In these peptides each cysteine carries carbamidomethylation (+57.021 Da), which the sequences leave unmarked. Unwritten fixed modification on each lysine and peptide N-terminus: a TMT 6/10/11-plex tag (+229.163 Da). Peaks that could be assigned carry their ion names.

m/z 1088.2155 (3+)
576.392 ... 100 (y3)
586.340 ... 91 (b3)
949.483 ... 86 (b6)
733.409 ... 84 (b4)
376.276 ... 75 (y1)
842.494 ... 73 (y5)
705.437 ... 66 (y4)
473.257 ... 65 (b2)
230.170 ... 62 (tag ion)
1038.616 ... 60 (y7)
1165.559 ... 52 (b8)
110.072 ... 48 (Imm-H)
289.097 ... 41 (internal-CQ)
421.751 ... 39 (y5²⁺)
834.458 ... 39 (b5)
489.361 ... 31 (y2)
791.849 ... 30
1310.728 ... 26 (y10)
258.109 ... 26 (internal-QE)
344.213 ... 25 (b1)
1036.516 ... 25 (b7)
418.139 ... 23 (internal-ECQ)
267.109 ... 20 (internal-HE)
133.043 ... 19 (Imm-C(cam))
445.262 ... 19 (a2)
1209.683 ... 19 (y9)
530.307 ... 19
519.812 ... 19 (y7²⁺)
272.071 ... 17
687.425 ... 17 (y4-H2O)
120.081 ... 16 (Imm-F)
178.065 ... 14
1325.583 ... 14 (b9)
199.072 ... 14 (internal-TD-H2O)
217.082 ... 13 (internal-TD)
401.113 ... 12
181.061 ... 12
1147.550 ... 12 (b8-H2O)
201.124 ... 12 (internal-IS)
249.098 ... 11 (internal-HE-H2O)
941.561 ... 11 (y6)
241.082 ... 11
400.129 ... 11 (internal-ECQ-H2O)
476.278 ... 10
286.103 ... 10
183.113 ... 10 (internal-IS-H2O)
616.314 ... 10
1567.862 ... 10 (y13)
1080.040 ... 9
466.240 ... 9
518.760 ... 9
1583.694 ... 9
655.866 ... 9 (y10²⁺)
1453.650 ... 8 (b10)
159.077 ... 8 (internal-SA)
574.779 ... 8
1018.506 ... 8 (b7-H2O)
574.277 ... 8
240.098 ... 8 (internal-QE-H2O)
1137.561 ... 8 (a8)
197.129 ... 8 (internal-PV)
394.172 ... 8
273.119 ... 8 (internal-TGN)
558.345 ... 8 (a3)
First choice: NELFTDSECQEISAVTGNPVHESLK
Match probability: 0.99
Calculated mass: 3261.6229 Da; Precursor mass error: +0.5 ppm; Share of listed intensity explained: 88%; From protein: Malonyl-CoA decarboxylase, mitochondrial (Mlycd, Q99J39); Location: 351-375; Protein's organism: Mus musculus; Order taken from the database: E11-I12, S13-V15, G17-N18

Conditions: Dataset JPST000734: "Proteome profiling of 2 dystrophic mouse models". The material is from Mus musculus. Sample conditions: strain: C57BL/6 background; material: tibialis anterior muscle; health: mixed: healthy and Duchenne muscular dystrophy models; multiplexed genotypes: wild type, mdx, mdx52 (3 mice each); fraction: IEF fraction 33. Proteolysis was carried out with trypsin. Instrument: Q Exactive, HCD.